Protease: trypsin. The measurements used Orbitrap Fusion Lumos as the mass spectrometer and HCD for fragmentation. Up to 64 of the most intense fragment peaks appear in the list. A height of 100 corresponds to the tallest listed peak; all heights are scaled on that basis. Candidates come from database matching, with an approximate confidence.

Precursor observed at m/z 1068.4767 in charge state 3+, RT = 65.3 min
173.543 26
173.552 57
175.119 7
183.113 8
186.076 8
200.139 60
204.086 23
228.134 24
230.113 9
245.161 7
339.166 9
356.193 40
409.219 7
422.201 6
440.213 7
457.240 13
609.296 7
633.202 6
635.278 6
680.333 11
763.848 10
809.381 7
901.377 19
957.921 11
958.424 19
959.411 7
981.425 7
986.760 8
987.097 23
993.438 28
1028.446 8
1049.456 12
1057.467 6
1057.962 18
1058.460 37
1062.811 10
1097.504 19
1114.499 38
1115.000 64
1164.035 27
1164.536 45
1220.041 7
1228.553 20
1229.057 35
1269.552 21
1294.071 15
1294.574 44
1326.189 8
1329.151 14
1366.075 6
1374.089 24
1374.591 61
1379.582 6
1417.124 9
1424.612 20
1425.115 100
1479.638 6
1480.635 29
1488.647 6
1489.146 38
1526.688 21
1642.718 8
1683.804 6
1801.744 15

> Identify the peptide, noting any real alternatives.
- NLQTC[+57.0215]MEVLEALC[+57.0215]DGSLGDC[+57.0215]KEAAEAYR | 99%

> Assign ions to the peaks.
175.119 y1 | 200.139 a2 | 228.134 b2 | 230.113 int QT | 339.166 b3-NH3 | 356.193 b3 | 409.219 y3 | 440.213 b4-NH3 | 457.240 b4 | 609.296 y5 | 635.278 y11 2+ | 680.333 y6 | 763.848 y14 2+ | 809.381 y7 | 901.377 y16 2+ | 957.921 y17 2+ | 958.424 y17 2+ isotope | 993.438 y18 2+ | 1057.962 y19 2+ | 1058.460 y19 2+ isotope | 1097.504 y9 | 1114.499 y20 2+ | 1115.000 y20 2+ isotope | 1164.035 y21 2+ | 1164.536 y21 2+ isotope | 1220.041 y22-NH3 2+ | 1228.553 y22 2+ | 1229.057 y22 2+ isotope | 1269.552 y11 | 1294.071 y23 2+ | 1294.574 y23 2+ isotope | 1374.089 y24 2+ | 1374.591 y24 2+ isotope | 1424.612 y25 2+ | 1425.115 b26-NH3 2+ | 1479.638 y26-H2O 2+ | 1488.647 y26 2+ | 1526.688 y14 | 1801.744 y16